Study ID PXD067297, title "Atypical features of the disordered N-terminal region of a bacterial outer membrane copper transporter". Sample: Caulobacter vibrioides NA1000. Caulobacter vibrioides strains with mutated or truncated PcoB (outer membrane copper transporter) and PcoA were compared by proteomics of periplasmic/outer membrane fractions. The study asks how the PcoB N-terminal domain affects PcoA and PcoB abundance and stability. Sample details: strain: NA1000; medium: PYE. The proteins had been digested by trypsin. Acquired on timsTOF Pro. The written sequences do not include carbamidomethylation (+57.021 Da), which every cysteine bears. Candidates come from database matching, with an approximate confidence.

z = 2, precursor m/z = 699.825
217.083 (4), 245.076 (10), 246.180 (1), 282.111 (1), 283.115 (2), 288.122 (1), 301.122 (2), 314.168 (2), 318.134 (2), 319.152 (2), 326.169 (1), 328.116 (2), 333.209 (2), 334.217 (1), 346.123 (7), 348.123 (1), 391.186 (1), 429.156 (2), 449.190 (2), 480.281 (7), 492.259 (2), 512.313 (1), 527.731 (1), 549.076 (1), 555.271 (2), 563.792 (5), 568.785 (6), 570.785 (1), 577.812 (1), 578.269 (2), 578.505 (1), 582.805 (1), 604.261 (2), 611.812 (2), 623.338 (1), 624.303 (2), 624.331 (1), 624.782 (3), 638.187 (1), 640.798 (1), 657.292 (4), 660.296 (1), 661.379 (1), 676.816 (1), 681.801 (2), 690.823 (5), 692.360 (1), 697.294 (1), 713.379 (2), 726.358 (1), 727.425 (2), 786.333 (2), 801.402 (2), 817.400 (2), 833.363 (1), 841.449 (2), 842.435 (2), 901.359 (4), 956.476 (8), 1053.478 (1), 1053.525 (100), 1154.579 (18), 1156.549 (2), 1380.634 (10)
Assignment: DETPDDFVFSVK [99%]
Molecular formula: C63H91N13O23
Intensity explained: 66%
Backbone bonds with an ion: 7 of 11
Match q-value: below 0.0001
Organism: Caulobacter vibrioides
Measured neutral mass: 1397.635 Da
Interpreted peaks:
ion	m/z
a2	217.08
b2	245.08
y2	246.18
a3	318.13
b3-H2O	328.12
y3	333.21
b3	346.12
y4	480.28
y10-H2O 2+	568.79
parent-H2O 2+	690.82
y7	841.45
b8-H2O	901.36
y8	956.48
y9	1053.53
y10	1154.58